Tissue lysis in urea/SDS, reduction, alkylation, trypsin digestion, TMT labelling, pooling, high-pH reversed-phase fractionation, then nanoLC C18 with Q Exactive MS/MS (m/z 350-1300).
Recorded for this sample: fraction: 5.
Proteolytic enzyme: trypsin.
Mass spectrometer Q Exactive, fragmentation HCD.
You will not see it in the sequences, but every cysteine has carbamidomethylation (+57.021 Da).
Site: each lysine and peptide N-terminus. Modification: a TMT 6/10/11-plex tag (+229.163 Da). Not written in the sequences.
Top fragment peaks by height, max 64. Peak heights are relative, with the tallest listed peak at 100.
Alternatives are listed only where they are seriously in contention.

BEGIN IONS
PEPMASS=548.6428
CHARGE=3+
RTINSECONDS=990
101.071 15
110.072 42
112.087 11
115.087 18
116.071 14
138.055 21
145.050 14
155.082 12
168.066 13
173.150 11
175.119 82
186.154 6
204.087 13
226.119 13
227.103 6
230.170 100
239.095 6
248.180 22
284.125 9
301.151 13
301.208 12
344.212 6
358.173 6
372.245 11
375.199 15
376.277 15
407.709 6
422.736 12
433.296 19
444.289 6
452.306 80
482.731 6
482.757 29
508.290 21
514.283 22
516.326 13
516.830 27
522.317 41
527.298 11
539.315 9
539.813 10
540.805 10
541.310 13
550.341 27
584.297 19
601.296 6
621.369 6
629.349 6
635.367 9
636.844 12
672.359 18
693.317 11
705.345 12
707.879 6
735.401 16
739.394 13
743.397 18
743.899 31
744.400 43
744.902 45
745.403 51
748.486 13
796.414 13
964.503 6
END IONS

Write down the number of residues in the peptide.
Number of residues: 12.

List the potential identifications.
AAGAEGKPEAER, confident

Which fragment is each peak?
112.09: imm R-NH3
175.12: y1
230.17: intact tag
301.15: y5++
301.21: b1
358.17: y3-NH3
372.25: b2
375.20: y3
508.29: y7++
522.32: b7++
601.30: y5
629.35: b5
635.37: b9++
636.84: y10++
672.36: y11++
735.40: b11++

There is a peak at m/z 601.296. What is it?
Ion y5 is the peak at m/z 601.296: the last 5 residues (PEAER), charge 1+.